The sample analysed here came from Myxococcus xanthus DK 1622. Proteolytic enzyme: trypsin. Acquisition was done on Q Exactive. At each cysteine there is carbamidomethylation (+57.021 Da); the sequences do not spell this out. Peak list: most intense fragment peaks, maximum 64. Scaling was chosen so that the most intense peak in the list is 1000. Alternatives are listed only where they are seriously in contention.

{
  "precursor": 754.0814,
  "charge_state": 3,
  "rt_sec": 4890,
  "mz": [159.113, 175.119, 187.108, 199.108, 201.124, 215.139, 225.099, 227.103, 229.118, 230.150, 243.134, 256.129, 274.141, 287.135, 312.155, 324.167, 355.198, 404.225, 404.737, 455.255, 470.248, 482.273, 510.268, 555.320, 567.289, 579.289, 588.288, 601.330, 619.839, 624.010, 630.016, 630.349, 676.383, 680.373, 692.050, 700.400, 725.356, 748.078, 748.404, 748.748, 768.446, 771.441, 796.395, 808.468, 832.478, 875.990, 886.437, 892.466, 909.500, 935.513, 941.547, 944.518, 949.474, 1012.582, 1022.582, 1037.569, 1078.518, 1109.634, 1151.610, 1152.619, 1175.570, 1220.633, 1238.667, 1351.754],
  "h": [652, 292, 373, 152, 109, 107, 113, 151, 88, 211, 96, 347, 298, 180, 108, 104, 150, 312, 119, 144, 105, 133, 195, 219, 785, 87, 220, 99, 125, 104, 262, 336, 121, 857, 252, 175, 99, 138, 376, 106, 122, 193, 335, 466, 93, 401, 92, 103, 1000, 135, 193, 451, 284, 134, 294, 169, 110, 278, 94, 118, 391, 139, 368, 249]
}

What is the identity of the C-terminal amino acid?
Arginine [R].

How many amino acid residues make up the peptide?
It contains 21 residues.

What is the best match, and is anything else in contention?
SVSVHSQAIIESLTKIYGATR [firm]

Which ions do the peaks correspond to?
159.113 a2
175.119 y1
187.108 b2
201.124 internal SL
225.099 internal HS
230.150 internal TK
243.134 internal IE
256.129 b3-H2O
274.141 b3
287.135 internal SQA
324.167 internal SVH
355.198 b4-H2O
404.225 y4
404.737 y7^2+
482.273 a5
510.268 b5
555.320 y10^2+
567.289 y5
579.289 b6-H2O
619.839 y11^2+
676.383 y12^2+
680.373 y6
692.050 y19^3+
725.356 b7
748.078 prec-H2O^3+
748.404 prec-NH3^3+
768.446 y14^2+
796.395 b8
808.468 y7
832.478 y15^2+
875.990 y16^2+
935.513 y17-H2O^2+
944.518 y17^2+
1037.569 y19^2+
1109.634 y10
1151.610 b11
1152.619 b11 isotope
1220.633 b12-H2O
1238.667 y11
1351.754 y12
Likely also present: LTDSPVCLVVPEGGSPAYLER, charge 3, m/z 753.72; its peaks: b2 215.139, b8 886.437, y9 949.474, y10 1078.518, y11 1175.570